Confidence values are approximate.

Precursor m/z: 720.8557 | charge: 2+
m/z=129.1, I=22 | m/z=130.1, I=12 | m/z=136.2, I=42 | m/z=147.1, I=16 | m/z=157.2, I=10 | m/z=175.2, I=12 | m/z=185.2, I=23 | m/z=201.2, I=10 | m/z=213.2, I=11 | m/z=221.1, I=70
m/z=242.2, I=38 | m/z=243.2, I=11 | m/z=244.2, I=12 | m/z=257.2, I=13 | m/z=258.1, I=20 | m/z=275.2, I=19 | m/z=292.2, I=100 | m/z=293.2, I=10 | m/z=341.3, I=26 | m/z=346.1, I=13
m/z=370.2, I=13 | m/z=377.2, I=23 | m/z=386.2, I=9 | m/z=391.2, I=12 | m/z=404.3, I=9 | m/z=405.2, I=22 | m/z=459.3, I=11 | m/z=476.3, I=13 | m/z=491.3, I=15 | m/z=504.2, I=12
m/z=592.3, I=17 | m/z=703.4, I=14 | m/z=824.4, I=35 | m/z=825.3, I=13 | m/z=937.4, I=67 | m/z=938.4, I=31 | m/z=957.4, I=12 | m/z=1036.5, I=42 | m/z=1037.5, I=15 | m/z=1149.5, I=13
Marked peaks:
  129.1 y1-H2O
  147.1 y1
  221.1 b2
  257.2 y2-H2O
  258.1 y2-NH3
  275.2 y2
  292.2 b3
  377.2 a4
  386.2 y3-H2O
  404.3 y3
  405.2 b4
  476.3 a5
  491.3 y4
  504.2 b5
  592.3 y5
  703.4 y6-H2O
  824.4 y7
  825.3 y7 M+1
  937.4 y8
  938.4 y8 M+1
  1036.5 y9
  1149.5 y10
Best hit: YGALVICETSEQK [very strong, 99%]
Modified residues: none | Molecular formula: C62H101N15O22S | Calculated monoisotopic mass: 1439.6966 Da | Backbone bonds with an ion: 10 of 12 | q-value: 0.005 | Protein match: Elongation factor Ts, mitochondrial (TSFM, P43897) | Organism: Homo sapiens | Neutral mass: 1439.697 Da

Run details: Material from Homo sapiens was analysed. The protease here was trypsin. Acquisition was done on Orbitrap Fusion Lumos. MS2 resolution: low (0.5 m/z tolerance).